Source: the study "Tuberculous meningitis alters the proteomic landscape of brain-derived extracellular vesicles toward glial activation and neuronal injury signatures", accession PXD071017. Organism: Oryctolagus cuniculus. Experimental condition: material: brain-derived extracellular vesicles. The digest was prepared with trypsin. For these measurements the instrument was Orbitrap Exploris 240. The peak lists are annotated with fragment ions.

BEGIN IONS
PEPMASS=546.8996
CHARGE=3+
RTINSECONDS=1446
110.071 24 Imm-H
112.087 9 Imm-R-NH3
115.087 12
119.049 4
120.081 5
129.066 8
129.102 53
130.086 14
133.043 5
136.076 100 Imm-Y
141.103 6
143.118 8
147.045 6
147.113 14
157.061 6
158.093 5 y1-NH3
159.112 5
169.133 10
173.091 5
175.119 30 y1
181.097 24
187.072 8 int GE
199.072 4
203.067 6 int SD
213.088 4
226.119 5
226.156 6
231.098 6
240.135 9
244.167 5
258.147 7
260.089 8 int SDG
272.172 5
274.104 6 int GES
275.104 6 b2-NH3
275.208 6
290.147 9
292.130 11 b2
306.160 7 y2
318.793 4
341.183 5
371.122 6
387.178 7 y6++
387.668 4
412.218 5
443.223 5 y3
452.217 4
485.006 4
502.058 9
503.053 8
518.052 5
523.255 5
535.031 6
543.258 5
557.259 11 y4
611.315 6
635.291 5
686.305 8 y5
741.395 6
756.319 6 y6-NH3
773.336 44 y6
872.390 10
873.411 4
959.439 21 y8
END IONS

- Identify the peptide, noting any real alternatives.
  YQSDGESVSENHMR (confidence 99%)

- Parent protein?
  Cytochrome P450 family 20 subfamily A member 1 (CYP20A1, A0A5F9CHM4), residues 110 to 123.

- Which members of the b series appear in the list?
  b2.

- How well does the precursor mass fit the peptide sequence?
  The deviation from the calculated m/z of 546.8986 is +1.8 ppm.

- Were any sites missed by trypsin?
  None.